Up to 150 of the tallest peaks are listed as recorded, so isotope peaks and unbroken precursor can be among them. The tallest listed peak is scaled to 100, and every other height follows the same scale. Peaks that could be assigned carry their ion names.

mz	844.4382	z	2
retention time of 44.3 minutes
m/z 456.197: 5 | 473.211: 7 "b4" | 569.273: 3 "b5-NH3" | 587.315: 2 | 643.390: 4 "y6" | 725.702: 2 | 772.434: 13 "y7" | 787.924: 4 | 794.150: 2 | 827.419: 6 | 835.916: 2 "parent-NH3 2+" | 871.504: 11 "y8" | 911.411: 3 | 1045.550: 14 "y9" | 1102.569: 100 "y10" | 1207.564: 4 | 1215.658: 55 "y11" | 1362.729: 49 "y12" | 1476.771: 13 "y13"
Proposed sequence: NPNFLGC[Propionamide]VENALGIR
Match probability: 90%
PTMs: propionamide on C7
Formula: C73H118N22O22S
Calculated mass: 1686.8512 Da
Bonds covered: 8 of 14
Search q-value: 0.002
Precursor neutral mass: 1686.862 Da
Order not shown by the fragments: N1-P2, N10-R15

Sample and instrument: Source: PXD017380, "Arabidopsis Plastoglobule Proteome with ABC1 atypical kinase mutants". In terms of species, the sample is from Arabidopsis thaliana. Recorded for this sample: strain: Col-0; time: 2.5 weeks growth; medium: soil, 16 hour photoperiod. The peptides result from digestion with trypsin. MS instrument: Q Exactive.